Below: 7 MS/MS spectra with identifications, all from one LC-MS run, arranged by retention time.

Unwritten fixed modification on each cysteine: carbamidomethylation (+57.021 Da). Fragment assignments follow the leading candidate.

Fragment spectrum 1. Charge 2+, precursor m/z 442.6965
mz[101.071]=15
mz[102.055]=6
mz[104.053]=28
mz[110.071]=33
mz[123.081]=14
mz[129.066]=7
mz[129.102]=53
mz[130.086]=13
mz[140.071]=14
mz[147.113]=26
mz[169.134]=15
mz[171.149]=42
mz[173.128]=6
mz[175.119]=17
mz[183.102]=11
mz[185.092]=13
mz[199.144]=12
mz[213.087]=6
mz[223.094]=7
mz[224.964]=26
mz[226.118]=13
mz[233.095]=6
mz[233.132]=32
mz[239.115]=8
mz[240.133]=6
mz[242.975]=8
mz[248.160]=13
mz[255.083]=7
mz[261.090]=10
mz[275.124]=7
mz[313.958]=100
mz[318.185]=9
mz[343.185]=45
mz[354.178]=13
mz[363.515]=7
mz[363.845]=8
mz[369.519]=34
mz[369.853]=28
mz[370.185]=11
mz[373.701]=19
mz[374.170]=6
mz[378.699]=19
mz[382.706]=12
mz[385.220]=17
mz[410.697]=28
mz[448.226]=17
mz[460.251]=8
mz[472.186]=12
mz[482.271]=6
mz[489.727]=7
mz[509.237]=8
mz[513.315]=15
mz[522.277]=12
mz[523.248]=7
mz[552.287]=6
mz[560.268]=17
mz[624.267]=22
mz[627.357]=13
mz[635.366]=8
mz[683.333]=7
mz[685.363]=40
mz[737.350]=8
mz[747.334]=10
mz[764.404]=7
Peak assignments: {"y1": 147.113, "y4": 509.237, "y5": 624.267, "y6": 737.350, "y1-H2O": 129.102, "y1-NH3": 130.086, "y5-CH4SO": 560.268, "a2": 233.132, "p-CH4SO^2": 410.697, "imm M": 104.053}
Putative IDs: {"M(ox)LDTNM(ox)K": 0.90}
Chemical formula: C34H61N9O14S2; Explained intensity: 22%; Residues whose order the peaks leave open: T4-M6

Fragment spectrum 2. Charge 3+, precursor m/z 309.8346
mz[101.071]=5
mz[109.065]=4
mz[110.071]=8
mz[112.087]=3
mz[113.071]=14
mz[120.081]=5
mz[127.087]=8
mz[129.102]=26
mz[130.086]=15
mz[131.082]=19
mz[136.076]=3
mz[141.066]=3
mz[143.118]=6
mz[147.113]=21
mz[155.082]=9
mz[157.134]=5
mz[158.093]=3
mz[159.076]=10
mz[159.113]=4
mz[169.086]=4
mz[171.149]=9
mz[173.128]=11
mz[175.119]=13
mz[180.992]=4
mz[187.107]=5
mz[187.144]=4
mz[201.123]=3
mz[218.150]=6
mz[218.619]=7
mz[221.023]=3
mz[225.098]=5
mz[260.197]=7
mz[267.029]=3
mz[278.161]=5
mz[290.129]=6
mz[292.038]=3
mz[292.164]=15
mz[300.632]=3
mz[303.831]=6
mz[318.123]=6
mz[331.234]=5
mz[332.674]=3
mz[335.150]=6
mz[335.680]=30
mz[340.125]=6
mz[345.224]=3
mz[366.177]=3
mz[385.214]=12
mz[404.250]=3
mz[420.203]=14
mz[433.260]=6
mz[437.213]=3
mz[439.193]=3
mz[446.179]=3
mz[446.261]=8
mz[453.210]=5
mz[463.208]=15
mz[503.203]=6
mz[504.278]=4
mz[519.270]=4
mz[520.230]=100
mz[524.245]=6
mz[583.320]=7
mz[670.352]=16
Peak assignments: {"y1": 147.113, "y2": 218.150, "y3": 331.234, "y4": 446.261, "y5": 583.320, "y5^2": 292.164, "y6": 670.352, "y6^2": 335.680, "y7^2": 385.214, "b2": 159.076, "y1-H2O": 129.102, "y1-NH3": 130.086, "y2-NH3": 201.123, "b2-H2O": 141.066, "b6-H2O^2": 290.129, "a2": 131.082, "p-H2O^3": 303.831, "int. SHD": 340.125, "int. HDL": 366.177, "int. HDLA": 437.213, "int. VSHD": 439.193, "int. SHDL": 453.210, "imm H": 110.071}
Putative IDs: {"GTVSHDLAK": 0.99}
Chemical formula: C39H66N12O14; Explained intensity: 41%; Residues whose order the peaks leave open: G1-T2

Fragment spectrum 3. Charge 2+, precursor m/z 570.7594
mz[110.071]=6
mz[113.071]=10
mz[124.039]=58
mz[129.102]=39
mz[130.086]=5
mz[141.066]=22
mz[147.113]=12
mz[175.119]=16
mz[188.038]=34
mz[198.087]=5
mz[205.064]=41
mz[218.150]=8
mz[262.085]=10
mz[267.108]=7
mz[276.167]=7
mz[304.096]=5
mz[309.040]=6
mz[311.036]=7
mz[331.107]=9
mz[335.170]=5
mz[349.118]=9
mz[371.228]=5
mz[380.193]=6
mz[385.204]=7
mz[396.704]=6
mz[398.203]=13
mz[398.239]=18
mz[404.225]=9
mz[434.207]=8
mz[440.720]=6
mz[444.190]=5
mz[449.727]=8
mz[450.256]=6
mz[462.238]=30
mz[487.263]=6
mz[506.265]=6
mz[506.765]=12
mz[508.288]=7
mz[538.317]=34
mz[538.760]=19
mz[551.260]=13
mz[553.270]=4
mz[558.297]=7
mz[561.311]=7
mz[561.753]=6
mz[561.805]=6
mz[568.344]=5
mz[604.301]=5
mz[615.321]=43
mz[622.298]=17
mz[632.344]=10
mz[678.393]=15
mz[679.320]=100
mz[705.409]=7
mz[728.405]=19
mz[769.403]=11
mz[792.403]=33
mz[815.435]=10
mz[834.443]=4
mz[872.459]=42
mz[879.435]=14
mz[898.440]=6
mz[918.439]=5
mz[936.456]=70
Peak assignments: {"y1": 175.119, "y2": 276.167, "y3": 404.225, "y4": 551.260, "y5": 622.298, "y6": 679.320, "y7": 792.403, "y7^2": 396.704, "y8": 879.435, "y9": 936.456, "b2": 205.064, "b3": 262.085, "b4": 349.118, "y4-CH4SO": 487.263, "y5-CH4SO": 558.297, "y6-CH4SO": 615.321, "y7-CH4SO": 728.405, "y8-CH4SO": 815.435, "y9-CH4SO": 872.459, "y9-H2O": 918.439, "b2-CH4SO": 141.066, "b3-CH4SO": 198.087, "b4-H2O": 331.107, "b5-CH4SO": 398.203, "b5-H2O": 444.190, "p-CH4SO^2": 538.760, "p-H2O^2": 561.753}
Putative IDs: {"GM(ox)GSLGAM(ox)QTR": 0.99}
Chemical formula: C43H77N15O17S2; Explained intensity: 56%; Residues whose order the peaks leave open: G1-M2
Probable co-eluting peptide: KLEHAVPM(ox)AK, 2+, precursor 570.32. Ions: y1 147.113, y2 218.150, b3 371.228, y4 462.238, b4 508.288, y5 561.311, y6 632.344, b6 678.393, y7 769.403, y8 898.440

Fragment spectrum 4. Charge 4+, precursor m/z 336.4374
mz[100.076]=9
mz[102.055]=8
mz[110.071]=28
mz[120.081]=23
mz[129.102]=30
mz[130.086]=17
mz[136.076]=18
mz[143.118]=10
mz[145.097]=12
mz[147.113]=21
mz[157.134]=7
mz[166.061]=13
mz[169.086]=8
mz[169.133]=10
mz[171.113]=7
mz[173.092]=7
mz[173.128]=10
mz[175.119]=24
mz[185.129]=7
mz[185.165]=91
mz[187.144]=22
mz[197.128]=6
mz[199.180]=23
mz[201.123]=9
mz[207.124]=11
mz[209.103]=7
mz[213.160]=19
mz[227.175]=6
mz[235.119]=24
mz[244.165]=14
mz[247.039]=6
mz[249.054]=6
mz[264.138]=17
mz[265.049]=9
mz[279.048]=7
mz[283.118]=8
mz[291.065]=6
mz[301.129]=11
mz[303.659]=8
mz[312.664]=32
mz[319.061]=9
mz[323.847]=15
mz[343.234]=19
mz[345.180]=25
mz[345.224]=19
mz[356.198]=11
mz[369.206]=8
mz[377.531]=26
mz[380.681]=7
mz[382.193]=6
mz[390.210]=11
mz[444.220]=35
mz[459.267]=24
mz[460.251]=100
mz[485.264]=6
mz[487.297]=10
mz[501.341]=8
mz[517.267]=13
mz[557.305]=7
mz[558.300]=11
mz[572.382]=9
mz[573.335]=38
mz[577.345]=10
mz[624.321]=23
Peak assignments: {"y1": 147.113, "y3": 343.234, "y5": 577.345, "y9^2": 517.267, "y9^3": 345.180, "y10^3": 377.531, "b2": 213.160, "y1-H2O": 129.102, "y1-NH3": 130.086, "y9-CH4SO^2": 485.264, "a2": 185.165, "imm H": 110.071}
Putative IDs: {"LVPHATM(ox)PHPVK": 0.90}
Chemical formula: C61H99N17O15S; Explained intensity: 29%; Residues whose order the peaks leave open: L1-V2, H4-M7, P8-H9, P10-V11

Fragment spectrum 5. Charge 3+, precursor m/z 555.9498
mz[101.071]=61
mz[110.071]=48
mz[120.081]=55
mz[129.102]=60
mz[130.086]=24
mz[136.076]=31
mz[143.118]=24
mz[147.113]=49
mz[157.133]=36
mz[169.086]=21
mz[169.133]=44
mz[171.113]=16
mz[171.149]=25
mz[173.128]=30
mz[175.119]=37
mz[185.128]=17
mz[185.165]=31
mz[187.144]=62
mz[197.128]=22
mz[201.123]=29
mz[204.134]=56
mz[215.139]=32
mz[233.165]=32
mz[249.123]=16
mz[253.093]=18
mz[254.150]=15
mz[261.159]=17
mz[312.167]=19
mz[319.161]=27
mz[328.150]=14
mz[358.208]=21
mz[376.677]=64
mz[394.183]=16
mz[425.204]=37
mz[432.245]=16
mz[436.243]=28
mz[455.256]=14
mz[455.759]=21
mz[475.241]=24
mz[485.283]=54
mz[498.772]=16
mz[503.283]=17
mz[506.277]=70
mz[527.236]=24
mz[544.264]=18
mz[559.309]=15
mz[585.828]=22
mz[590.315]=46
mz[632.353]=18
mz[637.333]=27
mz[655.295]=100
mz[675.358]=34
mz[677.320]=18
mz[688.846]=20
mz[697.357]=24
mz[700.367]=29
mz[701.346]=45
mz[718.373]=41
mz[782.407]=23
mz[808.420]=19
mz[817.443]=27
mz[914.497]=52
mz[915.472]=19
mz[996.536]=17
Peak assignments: {"y1": 147.113, "y2": 204.134, "y3": 319.161, "y4": 432.245, "y5": 503.283, "y6": 590.315, "y7": 718.373, "y8": 817.443, "y9": 914.497, "y10^2": 506.277, "b5": 527.236, "b6": 655.295, "b6^2": 328.150, "b7^2": 376.677, "b8^2": 425.204, "y1-H2O": 129.102, "y1-NH3": 130.086, "y7-H2O": 700.367, "y7-NH3": 701.346, "int. AL-CO": 157.133, "int. PV-CO": 169.133, "int. AL": 185.128, "int. PV": 197.128, "int. HGAQ": 394.183, "imm Q": 101.071, "imm H": 110.071, "imm F": 120.081}
Putative IDs: {"FNHGAQPPVQSALDGK": 0.99}
Chemical formula: C73H112N22O23; Explained intensity: 55%; Residues whose order the peaks leave open: F1-A5

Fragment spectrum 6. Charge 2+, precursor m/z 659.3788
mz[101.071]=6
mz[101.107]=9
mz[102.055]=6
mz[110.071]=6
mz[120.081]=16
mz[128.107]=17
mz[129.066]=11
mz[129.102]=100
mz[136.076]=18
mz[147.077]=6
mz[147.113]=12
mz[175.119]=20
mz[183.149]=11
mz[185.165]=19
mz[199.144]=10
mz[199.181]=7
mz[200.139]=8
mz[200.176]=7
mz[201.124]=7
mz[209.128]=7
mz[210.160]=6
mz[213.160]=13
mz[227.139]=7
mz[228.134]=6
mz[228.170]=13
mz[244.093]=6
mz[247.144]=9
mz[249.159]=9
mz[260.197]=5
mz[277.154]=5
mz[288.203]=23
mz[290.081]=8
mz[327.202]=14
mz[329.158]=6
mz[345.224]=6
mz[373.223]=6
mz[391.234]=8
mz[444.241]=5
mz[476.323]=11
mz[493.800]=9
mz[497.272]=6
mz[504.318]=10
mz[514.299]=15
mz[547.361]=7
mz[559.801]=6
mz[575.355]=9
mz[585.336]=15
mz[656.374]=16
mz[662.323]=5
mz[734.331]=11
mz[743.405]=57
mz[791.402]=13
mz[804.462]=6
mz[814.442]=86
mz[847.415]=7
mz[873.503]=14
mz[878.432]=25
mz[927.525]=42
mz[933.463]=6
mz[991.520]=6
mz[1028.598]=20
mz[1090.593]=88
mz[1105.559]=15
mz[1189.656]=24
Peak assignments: {"y1": 175.119, "y2": 288.203, "y4": 514.299, "y5": 585.336, "y6": 656.374, "y7": 743.405, "y8": 814.442, "y9": 927.525, "y10": 1090.593, "y11": 1189.656, "b2": 228.170, "b3": 391.234, "b4": 504.318, "b5": 575.355, "b8": 804.462, "y4-NH3": 497.272, "b2-H2O": 210.160, "b3-H2O": 373.223, "a1": 101.107, "a2": 200.176, "a4": 476.323, "a5": 547.361, "int. YL-CO": 249.159, "int. YL": 277.154, "imm E": 102.055, "imm Y": 136.076}
Putative IDs: {"KVYLASAAPEIR": 0.99}
Chemical formula: C60H100N16O17; Explained intensity: 53%; Residues whose order the peaks leave open: P9-E10
Probable co-eluting peptide: IVNLSSSSALGNR, 2+, precursor 659.36. Ions: b2 213.160, b3 327.202, y8 791.402, y9 878.432, y10 991.520, y11 1105.559

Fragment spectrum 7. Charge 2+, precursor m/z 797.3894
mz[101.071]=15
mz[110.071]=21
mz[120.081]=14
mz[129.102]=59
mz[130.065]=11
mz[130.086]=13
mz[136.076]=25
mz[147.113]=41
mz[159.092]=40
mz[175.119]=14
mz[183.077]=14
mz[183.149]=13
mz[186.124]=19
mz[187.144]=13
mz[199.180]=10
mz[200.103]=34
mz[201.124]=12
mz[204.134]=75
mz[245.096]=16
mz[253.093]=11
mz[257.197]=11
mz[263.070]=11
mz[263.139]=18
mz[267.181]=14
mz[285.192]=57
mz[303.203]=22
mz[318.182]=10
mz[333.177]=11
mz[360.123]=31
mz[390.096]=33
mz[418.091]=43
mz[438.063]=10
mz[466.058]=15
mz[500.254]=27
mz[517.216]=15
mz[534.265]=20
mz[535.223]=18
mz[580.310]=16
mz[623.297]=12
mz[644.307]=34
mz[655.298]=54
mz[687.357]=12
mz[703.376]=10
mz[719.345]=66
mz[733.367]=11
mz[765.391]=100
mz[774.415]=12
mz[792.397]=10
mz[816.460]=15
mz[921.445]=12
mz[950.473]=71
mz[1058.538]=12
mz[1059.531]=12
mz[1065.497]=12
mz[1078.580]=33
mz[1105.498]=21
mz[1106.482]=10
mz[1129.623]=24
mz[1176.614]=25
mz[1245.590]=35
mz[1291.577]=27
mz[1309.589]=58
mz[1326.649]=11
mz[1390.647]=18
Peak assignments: {"y1": 147.113, "y2": 204.134, "y3": 303.203, "y9": 950.473, "y10": 1065.497, "y12": 1309.589, "y12^2": 655.298, "b2": 186.124, "b3": 285.192, "b6": 644.307, "b11": 1105.498, "b12": 1291.577, "b13": 1390.647, "y1-H2O": 129.102, "y1-NH3": 130.086, "y12-CH4SO": 1245.590, "y12-CH4SO^2": 623.297, "b3-H2O": 267.181, "b6-CH4SO": 580.310, "b13-CH4SO": 1326.649, "a3": 257.197, "p-CH4SO^2": 765.391, "int. PM(ox)D": 360.123, "imm Y": 136.076, "imm W": 159.092}
Putative IDs: {"KGVPM(ox)DPYGGSWVGK": 0.99}
Chemical formula: C72H108N18O21S; Explained intensity: 56%; Residues whose order the peaks leave open: K1-G2, P4-M5, P7-S11

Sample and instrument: Enzyme used for proteolysis: trypsin. The mass spectrometer used was Orbitrap Exploris 480, with HCD as the fragmentation method.